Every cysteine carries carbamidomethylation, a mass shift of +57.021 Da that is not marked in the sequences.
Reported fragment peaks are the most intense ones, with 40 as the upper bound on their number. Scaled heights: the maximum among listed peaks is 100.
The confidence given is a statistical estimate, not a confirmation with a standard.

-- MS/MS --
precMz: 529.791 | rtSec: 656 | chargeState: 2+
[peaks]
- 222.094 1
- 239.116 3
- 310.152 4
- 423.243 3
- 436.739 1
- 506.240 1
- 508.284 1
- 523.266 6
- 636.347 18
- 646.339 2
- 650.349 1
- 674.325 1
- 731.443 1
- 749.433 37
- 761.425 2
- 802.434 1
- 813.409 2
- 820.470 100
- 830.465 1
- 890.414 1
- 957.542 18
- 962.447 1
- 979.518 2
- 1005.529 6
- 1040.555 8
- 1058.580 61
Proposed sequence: THAILNYAR
Confidence: almost certain, 99%
Modified residues: none
Explained intensity: 88%
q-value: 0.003
Order taken from the database: N6-R9
Annotated peaks:
523.266 → y_4
636.347 → y_5
749.433 → y_6
820.470 → y_7
957.542 → y_8
239.116 → b_2
310.152 → b_3
423.243 → b_4
506.240 → y_4-NH3
1058.580 → precursor

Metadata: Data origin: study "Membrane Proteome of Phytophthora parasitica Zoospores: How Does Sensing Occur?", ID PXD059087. Taxonomy: Phytophthora nicotianae. Recorded for this sample: material: zoospore flagella membrane fraction; time: zoospore stage; medium: V8 liquid medium, then 2% water agar for 7 days, zoospores released in water; extract: membrane-enriched (Mem-PER), SDS-PAGE gel band in-gel tryptic digest. Digestion: trypsin. Instrument for these spectra: timsTOF Pro.